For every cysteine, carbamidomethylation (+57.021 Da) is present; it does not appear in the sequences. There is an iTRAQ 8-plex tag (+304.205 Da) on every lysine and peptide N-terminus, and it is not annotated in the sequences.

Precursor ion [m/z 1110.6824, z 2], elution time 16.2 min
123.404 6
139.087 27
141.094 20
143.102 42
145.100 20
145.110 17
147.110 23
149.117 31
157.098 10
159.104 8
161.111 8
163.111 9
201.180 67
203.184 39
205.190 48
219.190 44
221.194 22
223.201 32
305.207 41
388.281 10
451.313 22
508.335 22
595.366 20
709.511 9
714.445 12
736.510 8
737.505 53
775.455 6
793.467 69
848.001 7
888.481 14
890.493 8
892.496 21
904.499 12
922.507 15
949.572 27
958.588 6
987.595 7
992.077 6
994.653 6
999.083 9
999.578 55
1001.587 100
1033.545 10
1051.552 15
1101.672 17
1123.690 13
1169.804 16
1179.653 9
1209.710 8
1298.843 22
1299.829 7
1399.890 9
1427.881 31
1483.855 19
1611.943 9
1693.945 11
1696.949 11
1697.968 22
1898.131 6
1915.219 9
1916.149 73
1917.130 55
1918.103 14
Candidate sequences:
  KKEEPTSGK - near certain
Theoretical neutral mass: 2219.3560 Da; Mass error: -2.6 ppm; Matched intensity: 30%; Backbone bonds with an ion: 7 of 8; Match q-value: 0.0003; Stretches of unproven order: P5-T6
Explained peaks:
305.207 → whole tag
451.313 → y1
508.335 → y2
595.366 → y3
709.511 → a1
714.445 → b4(2+)
737.505 → b1
775.455 → y5-H2O
793.467 → y5
848.001 → b7-H2O(2+)
904.499 → y6-H2O
922.507 → y6
1033.545 → y7-H2O
1051.552 → y7
1101.672 → parent-H2O(2+)
1169.804 → b2
1298.843 → b3
1399.890 → a4
1427.881 → b4
1483.855 → y8

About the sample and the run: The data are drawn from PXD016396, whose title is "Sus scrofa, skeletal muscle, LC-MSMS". The biological source of the sample is Sus scrofa domesticus. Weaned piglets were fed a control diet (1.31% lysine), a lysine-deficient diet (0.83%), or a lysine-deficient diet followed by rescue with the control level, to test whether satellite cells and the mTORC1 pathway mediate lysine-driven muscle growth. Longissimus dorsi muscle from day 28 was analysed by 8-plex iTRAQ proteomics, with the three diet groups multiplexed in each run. Sample conditions: run type: fraction series; strain: Duroc x Landrace x Large White crossbred; material: longissimus dorsi skeletal muscle; multiplexed diets: control (1.31% lysine), lysine deficiency (0.83% lysine), lysine rescue, pooled reference; fraction: 8. The peptides result from digestion with trypsin. MS2 spectra: HCD, acquired on Orbitrap Fusion.